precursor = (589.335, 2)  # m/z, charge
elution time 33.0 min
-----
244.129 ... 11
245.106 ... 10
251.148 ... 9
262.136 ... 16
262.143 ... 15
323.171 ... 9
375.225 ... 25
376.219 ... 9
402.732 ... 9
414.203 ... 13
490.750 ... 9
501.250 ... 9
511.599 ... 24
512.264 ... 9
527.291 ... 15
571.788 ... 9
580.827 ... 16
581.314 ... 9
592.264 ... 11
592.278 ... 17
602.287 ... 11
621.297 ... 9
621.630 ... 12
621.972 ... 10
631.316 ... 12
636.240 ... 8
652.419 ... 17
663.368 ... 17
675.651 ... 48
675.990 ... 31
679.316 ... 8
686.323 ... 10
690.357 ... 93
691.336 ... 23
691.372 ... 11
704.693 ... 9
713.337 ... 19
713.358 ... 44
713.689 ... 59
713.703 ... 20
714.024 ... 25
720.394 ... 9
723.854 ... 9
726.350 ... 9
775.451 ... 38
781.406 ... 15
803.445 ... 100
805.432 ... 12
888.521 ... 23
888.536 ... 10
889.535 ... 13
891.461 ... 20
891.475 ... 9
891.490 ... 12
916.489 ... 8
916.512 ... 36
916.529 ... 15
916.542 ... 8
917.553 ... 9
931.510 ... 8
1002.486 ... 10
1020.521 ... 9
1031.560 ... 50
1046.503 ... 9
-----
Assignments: 262.143 = y2 +DK; 375.225 = y3 +L; 414.203 = b3 +RQE; 527.291 = b4 +I; 690.357 = b5 +Y; 803.445 = b6 +I; 916.529 = b7 +L; 1031.560 = b8 +D; 244.129 = y2-H2O; 775.451 = a6; 888.536 = a7; 580.827 = prec-NH3^2
Sequences that fit:
#1 RQEIYILDK, near certain
PTMs: none
Elemental formula: C53H88N14O16
Intensity explained: 34%
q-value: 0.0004
Species: Candidatus Lokiarchaeum
Observed mass: 1176.655 Da
Order not fixed by the main ion series: R1-E3

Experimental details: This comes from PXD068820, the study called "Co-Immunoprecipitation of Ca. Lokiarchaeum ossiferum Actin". The sample analysed here came from Candidatus Lokiarchaeum ossiferum. enzyme=trypsin. The mass spectrometer used for acquisition was timsTOF HT.